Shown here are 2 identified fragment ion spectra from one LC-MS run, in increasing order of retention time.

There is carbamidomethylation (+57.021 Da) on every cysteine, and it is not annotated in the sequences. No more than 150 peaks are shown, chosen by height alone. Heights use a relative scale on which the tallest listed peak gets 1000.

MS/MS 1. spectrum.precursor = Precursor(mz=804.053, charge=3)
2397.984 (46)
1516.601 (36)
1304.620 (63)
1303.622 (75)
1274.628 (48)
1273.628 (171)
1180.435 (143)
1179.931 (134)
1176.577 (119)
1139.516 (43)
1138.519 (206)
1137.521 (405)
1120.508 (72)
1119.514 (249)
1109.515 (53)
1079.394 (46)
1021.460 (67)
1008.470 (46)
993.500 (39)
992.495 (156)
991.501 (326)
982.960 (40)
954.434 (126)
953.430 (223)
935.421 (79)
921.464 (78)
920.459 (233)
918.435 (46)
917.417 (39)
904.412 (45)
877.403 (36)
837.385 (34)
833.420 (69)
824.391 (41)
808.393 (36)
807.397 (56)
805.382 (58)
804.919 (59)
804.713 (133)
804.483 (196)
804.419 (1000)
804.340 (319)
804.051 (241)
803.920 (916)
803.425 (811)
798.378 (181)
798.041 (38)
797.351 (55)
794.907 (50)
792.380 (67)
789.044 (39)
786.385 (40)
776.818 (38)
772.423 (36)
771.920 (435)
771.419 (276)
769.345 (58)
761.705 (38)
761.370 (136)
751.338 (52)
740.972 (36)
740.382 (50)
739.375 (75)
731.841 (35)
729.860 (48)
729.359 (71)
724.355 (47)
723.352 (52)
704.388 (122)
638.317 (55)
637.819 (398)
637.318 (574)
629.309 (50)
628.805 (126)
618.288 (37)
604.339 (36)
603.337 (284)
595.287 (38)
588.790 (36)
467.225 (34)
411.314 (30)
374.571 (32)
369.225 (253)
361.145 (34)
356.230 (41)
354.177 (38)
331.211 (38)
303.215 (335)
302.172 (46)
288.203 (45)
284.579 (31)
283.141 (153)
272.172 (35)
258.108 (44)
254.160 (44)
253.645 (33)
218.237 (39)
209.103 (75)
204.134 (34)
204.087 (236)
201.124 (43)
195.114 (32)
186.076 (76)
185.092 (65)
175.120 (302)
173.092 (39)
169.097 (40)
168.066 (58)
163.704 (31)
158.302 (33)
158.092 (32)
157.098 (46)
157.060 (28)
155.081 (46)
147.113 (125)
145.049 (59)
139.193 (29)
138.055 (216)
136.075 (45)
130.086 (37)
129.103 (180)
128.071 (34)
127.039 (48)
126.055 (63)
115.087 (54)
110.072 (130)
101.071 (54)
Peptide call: EPRPN[Deamidated]SSPSPSPGQASETPHPRP
P(correct): 0.99
Residues the ladder does not order: E1-N5, P8-S9, P10-S11, G13-Q14, R22-P23
Fragment annotation: 272.172 = y2, 369.225 = y3, 253.645 = y4++, 603.337 = y5, 302.172 = y5++, 704.388 = y6, 833.420 = y7, 920.459 = y8, 991.501 = y9, 1176.577 = y11, 588.790 = y11++, 1273.628 = y12, 637.318 = y12++, 729.359 = y14++, 595.287 = b5, 769.345 = b7, 953.430 = b9, 1137.521 = b11, 904.412 = b18++, 1021.460 = b20++, 254.160 = y2-H2O, 628.805 = y12-NH3++, 751.338 = b7-H2O, 935.421 = b9-H2O, 1119.514 = b11-H2O, 1109.515 = a11, 798.041 = prec-H2O+++, 798.378 = prec-NH3+++, 804.051 = prec+++, 155.081 = internal-PG, 157.098 = internal-SP-CO, 185.092 = internal-SP, 283.141 = internal-PGQ, 354.177 = internal-PGQA, 467.225 = internal-PSPGQ, 101.071 = immonium Q, 110.072 = immonium H, 604.339 = y5 M+1, 629.309 = y12-NH3++ M+1, 637.819 = y12++ M+1, 638.317 = y12++ M+2, 729.860 = y14++ M+1, 921.464 = y8 M+1, 954.434 = b9 M+1, 1120.508 = b11-H2O M+1, 1138.519 = b11 M+1, 1139.516 = b11 M+2, 1274.628 = y12 M+1

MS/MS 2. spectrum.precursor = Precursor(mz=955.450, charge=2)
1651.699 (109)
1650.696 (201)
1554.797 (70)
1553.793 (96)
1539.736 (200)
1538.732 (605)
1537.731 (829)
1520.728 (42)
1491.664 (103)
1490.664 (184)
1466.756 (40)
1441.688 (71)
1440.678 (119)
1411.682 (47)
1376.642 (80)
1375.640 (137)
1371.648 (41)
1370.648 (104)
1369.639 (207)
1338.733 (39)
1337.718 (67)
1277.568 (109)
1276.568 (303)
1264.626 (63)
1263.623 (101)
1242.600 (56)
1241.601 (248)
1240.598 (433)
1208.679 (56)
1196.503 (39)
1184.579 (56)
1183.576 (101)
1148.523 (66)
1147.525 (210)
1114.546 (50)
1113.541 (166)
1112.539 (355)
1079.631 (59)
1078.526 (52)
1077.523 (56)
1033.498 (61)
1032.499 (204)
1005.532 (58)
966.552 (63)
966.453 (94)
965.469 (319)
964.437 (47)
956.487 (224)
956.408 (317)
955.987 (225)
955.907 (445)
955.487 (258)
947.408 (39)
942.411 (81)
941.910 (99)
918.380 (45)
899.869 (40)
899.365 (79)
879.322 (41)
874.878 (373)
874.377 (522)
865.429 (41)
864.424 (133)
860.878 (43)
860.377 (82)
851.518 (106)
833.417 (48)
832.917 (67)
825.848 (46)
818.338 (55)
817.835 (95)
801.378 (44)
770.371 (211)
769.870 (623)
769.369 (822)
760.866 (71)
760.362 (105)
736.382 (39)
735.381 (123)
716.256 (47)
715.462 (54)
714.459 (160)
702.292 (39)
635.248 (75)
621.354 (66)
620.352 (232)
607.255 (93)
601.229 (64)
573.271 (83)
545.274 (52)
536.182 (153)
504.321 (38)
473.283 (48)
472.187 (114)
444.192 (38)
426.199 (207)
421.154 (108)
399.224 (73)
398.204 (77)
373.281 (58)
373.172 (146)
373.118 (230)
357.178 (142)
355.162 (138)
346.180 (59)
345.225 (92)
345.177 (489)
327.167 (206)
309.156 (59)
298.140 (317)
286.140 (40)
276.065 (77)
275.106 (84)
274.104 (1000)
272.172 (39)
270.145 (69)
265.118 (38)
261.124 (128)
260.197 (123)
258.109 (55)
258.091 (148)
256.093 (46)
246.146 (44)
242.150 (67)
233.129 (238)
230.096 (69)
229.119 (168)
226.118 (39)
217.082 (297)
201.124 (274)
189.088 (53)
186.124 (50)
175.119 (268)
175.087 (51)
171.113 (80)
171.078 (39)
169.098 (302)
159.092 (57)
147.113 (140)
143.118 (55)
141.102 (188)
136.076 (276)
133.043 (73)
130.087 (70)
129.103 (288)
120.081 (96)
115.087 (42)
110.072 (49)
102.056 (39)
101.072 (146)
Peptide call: TDGVPAEGAFTEDFQGLR
P(correct): 0.99
Residues the ladder does not order: T1-D2, G16-L17
Fragment annotation: 175.119 = y1, 345.225 = y3, 473.283 = y4, 620.352 = y5, 735.381 = y6, 864.424 = y7, 965.469 = y8, 1112.539 = y9, 1183.576 = y10, 1240.598 = y11, 1369.639 = y12, 1440.678 = y13, 1537.731 = y14, 769.369 = y14++, 217.082 = b2, 274.104 = b3, 373.172 = b4, 760.362 = y14-H2O++, 256.093 = b3-H2O, 355.162 = b4-H2O, 189.088 = a2, 345.177 = a4, 258.109 = internal-AEG, 298.140 = internal-PAE, 426.199 = internal-PAEGA, 573.271 = internal-PAEGAF, 101.072 = immonium Q, 102.056 = immonium E, 120.081 = immonium F, 275.106 = b3 M+1, 346.180 = a4 M+1, 621.354 = y5 M+1, 736.382 = y6 M+1, 760.866 = y14-H2O++ M+1, 769.870 = y14++ M+1, 770.371 = y14++ M+2, 865.429 = y7 M+1, 1113.541 = y9 M+1, 1114.546 = y9 M+2, 1184.579 = y10 M+1, 1241.601 = y11 M+1, 1242.600 = y11 M+2, 1370.648 = y12 M+1, 1371.648 = y12 M+2, 1441.688 = y13 M+1, 1538.732 = y14 M+1, 1539.736 = y14 M+2

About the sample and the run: The sample material stems from Homo sapiens. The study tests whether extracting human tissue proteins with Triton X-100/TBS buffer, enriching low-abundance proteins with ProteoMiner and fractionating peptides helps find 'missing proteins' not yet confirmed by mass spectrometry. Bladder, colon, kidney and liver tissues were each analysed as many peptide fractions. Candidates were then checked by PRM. Sample details: material: bladder tissue; method: LC-MS/MS, Q Exactive HF. Fragmentation type: HCD.